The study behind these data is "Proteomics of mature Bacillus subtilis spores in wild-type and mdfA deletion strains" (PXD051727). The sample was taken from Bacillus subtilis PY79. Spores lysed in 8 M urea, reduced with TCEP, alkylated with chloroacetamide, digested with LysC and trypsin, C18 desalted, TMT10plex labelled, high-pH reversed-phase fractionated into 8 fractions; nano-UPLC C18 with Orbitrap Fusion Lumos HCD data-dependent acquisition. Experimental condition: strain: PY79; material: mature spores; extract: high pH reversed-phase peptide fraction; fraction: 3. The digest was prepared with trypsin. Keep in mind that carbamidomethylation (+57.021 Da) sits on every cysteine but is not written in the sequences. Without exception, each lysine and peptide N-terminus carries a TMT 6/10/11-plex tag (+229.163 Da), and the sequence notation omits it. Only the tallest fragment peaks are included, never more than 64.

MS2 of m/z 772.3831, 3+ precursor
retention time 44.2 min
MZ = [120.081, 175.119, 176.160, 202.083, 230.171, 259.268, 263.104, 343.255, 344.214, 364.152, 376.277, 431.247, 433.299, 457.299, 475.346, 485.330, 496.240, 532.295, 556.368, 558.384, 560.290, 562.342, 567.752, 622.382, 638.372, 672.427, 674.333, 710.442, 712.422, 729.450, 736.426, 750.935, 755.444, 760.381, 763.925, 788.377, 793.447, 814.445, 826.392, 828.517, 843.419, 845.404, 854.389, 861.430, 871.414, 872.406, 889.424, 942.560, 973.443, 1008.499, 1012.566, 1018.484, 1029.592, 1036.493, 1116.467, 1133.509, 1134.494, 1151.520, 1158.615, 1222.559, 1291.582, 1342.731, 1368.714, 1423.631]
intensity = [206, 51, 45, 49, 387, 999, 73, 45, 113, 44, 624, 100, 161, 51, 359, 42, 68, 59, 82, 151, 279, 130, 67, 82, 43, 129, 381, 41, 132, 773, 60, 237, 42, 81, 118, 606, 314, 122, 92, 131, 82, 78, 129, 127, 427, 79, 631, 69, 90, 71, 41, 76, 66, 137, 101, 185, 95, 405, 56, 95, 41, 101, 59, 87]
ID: NSENNTFDASNVGNM[Oxidation]VK
Assignment confidence: secure, 99%
Modifications: oxidation on M15
Precursor error: +0.4 ppm
Explained intensity: 70%
Source protein: Uncharacterized protein YhcM (yhcM, P54597)
Species: Bacillus subtilis
Neutral mass: 2314.127 Da
Order taken from the database: S10-N11
Identified fragments: 120.08 is immonium F; 202.08 is int(SN); 230.17 is tag ion; 263.10 is int(FD); 344.21 is b1; 364.15 is int(TFD); 376.28 is y1; 431.25 is b2; 475.35 is y2; 532.30 is a3; 558.38 is y3-64; 560.29 is b3; 622.38 is y3; 672.43 is y4-64; 674.33 is b4; 729.45 is y5-64; 736.43 is y4; 760.38 is a5; 788.38 is b5; 793.45 is y5; 828.52 is y6-64; 861.43 is a6; 871.41 is b6-18; 872.41 is b6-17; 889.42 is b6; 942.56 is y7-64; 1008.50 is a7; 1018.48 is b7-18; 1029.59 is y8-64; 1036.49 is b7; 1133.51 is b8-18; 1134.49 is b8-17; 1151.52 is b8; 1222.56 is b9; 1291.58 is b10-18; 1423.63 is b11